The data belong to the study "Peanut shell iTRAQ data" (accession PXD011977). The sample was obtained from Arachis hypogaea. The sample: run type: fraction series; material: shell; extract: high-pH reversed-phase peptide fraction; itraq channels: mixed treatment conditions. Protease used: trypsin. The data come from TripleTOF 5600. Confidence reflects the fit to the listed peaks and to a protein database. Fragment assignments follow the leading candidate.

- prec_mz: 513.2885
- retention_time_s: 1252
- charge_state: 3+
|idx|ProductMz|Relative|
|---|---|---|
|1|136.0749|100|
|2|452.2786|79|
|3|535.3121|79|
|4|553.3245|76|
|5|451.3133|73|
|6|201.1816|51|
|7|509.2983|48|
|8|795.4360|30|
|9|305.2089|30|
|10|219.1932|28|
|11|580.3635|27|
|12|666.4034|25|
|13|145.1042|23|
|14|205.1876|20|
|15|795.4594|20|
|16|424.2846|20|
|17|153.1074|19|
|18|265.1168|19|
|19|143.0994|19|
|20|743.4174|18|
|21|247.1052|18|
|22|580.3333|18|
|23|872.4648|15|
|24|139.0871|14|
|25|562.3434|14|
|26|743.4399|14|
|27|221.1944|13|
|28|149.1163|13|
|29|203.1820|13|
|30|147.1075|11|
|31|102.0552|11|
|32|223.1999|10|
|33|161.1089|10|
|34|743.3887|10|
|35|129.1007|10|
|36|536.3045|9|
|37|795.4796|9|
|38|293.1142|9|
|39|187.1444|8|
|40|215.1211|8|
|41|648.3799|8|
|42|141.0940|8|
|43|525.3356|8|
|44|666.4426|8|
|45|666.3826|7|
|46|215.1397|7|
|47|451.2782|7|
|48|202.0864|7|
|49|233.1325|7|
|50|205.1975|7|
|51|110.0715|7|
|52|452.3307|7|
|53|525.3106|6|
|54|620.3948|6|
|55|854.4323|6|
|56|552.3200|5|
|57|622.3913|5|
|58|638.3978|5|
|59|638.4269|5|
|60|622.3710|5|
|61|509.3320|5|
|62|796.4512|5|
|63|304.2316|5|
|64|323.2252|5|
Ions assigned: 451.3133 is y1+ +K(+304.21); 580.3635 is y2+ +E; 743.4174 is y3+ +Y; 872.4648 is y4+ +E; 452.2786 is b1+ +(+304.21)-F; 553.3245 is b2+ +T; 666.4034 is b3+ +I; 795.4594 is b4+ +E; 562.3434 is y2-H2O+; 854.4323 is y4-H2O+; 535.3121 is b2-H2O+; 648.3799 is b3-H2O+; 424.2846 is a1+; 525.3356 is a2+; 638.4269 is a3+; 187.1444 is int TI-CO; 215.1397 is int TI; 265.1168 is int EY-CO; 293.1142 is int EY; 102.0552 is Imm-E; 136.0749 is Imm-Y; 305.2089 is whole tag; 796.4512 is b4+ 13C
Likeliest peptide: (+304.21)-FTIEYEK(+304.21), 99%
Mods: an iTRAQ 8-plex tag on the N-terminus and an iTRAQ 8-plex tag on K7
Chemical formula: C58[13C]14H112N14[15N]2O20
Theoretical neutral mass: 1536.8649 Da
Matched intensity: 55%
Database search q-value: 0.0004
Order not fixed by the main ion series: none